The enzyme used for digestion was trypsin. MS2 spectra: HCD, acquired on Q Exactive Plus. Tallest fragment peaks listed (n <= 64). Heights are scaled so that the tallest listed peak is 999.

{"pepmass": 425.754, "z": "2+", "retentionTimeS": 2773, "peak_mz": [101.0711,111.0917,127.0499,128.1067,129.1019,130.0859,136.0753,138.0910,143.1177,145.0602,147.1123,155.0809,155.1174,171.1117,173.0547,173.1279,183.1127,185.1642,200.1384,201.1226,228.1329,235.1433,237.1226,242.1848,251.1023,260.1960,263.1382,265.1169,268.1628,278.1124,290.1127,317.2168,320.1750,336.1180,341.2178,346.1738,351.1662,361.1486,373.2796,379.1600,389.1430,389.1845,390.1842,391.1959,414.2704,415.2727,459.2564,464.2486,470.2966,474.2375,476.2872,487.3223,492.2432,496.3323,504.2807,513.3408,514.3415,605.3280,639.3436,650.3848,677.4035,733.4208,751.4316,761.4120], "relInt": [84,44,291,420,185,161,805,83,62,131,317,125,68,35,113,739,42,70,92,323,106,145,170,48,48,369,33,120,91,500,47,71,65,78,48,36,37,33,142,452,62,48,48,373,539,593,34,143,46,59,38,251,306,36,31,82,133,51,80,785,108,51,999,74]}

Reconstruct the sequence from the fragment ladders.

Precursor at m/z 425.754 and 2+, hence neutral mass 849.493 Da.

The y series is read from the C-terminus and starts from water plus a proton (19.018):
y1 147.1123: +128.0945 = K
y2 260.1960: +113.0837 = L/I
y3 373.2796: +113.0836 = L/I
y4 487.3223: +114.0427 = N
y5 650.3848: +163.0625 = Y
y6 751.4316: +101.0468 = T
From the last y ion to the whole peptide (MH+): 99.07 = V

The matching sequence is VTYNIIK, which has a calculated mass of 849.496 Da. Note that the steps do not separate L from I.

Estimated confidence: 0.99
Fragment matches: 147.1123: y1, 260.1960: y2, 373.2796: y3, 487.3223: y4, 650.3848: y5, 751.4316: y6, 201.1226: b2, 129.1019: y1-H2O, 130.0859: y1-NH3, 242.1848: y2-H2O, 470.2966: y4-NH3, 733.4208: y6-H2O, 183.1127: b2-H2O, 346.1738: b3-H2O, 173.1279: a2, 200.1384: internal NI-CO, 228.1329: internal NI, 237.1226: internal TY-CO, 265.1169: internal TY, 278.1124: internal YN, 341.2178: internal NII, 361.1486: internal TYN-H2O, 379.1600: internal TYN, 391.1959: internal YNI, 492.2432: internal TYNI, 504.2807: internal YNII, 136.0753: imm Y